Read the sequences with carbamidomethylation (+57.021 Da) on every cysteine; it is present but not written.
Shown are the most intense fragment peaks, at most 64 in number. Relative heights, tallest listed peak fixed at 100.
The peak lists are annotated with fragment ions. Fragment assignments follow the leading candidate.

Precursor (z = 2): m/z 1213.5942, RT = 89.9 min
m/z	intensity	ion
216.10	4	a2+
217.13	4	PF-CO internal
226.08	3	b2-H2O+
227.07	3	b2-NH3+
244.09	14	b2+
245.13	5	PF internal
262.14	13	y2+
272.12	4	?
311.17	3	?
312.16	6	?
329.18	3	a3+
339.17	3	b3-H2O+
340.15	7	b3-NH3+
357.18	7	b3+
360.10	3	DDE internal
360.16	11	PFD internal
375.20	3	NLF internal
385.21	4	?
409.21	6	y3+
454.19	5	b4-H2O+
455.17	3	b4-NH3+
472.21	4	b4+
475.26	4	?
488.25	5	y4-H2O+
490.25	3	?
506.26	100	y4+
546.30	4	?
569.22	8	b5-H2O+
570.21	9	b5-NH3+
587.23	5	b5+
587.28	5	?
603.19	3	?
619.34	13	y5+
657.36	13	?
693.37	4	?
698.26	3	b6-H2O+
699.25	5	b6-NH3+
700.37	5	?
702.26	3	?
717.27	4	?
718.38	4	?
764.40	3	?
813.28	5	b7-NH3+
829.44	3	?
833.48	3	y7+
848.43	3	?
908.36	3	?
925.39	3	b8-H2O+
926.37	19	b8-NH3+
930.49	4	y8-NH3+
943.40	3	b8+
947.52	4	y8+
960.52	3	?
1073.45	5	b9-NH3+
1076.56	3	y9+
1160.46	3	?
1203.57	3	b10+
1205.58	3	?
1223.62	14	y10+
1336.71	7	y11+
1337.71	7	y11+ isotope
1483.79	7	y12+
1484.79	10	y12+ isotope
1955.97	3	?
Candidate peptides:
* QDIDDENLFIFENTIIPFDK - firm, 99%
PTMs: none; Calculated mass: 2425.1689 Da; Error: +2.0 ppm; Intensity explained: 79%; Cleavages seen: 14 of 19; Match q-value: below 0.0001; Source protein: Protein tyrosine kinase domain-containing protein (EHI_101280, C4M8B8); Position in protein: 653-672; Protein's organism: Entamoeba histolytica

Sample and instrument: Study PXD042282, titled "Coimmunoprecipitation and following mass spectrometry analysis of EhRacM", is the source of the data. Sampled organism(s): Entamoeba histolytica HM-1:IMSS. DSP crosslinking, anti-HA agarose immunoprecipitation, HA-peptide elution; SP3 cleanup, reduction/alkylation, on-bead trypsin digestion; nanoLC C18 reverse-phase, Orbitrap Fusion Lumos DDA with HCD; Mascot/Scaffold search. Sample details: strain: HM-1:IMSS; material: trophozoites; genotype: HA-EhRacM overexpression; treatment: DSP crosslinking; medium: BIS medium; extract: anti-HA co-immunoprecipitation eluate. Proteolytic enzyme: trypsin. Instrument | Orbitrap Fusion Lumos.